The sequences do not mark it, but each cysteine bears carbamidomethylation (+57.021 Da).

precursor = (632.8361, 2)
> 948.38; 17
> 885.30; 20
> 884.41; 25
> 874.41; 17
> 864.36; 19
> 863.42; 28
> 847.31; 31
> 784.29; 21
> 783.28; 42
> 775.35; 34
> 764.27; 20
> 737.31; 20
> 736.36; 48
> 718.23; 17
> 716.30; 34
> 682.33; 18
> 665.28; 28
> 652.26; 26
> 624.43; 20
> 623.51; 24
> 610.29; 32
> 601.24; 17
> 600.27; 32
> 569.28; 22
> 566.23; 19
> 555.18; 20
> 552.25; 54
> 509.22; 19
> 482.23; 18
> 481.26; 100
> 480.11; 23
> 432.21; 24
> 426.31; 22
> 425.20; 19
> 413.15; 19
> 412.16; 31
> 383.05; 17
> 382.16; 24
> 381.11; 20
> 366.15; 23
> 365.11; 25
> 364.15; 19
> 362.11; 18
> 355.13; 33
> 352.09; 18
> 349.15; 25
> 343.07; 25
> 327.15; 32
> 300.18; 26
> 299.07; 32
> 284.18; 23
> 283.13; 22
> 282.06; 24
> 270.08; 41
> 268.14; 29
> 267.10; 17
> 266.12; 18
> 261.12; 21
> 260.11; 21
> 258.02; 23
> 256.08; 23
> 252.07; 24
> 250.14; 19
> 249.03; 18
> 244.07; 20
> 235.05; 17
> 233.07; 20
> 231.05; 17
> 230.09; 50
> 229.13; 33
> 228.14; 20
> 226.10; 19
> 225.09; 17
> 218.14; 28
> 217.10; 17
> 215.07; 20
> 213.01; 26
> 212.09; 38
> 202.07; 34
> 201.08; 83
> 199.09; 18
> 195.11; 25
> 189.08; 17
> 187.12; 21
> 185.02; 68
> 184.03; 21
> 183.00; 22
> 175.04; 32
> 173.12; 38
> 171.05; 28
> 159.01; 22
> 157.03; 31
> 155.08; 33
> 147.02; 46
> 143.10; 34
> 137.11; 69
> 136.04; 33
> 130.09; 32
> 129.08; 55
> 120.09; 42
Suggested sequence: DINSVAIAPNDK(+8)
Confidence in the match: 0.99
Molecular formula: C47[13C]6H89N13[15N]2O20 | Monoisotopic mass: 1263.6550 Da | Precursor error: +2.1 ppm | Intensity explained: 25% | Bonds covered: 8 of 11 | Precursor neutral mass: 1263.658 Da | Order taken from the database: D1-I2, S4-V5, P9-N10
Explained peaks:
m/z 137.11: y1-H2O
m/z 155.08: y1
m/z 201.08: a2
m/z 229.13: b2
m/z 252.07: y2-H2O
m/z 270.08: y2
m/z 343.07: b3
m/z 412.16: b4-H2O
m/z 481.26: y4
m/z 482.23: y4 M+1
m/z 552.25: y5
m/z 600.27: b6
m/z 601.24: b6 M+1
m/z 665.28: y6
m/z 736.36: y7
m/z 737.31: y7 M+1
m/z 863.42: b9-H2O
m/z 864.36: b9-H2O M+1

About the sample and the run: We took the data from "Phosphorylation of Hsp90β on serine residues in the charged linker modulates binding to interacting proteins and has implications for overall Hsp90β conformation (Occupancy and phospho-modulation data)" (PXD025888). Sample: Homo sapiens. The data come from Orbitrap Fusion. Expect fragment mass errors of up to 0.5 m/z.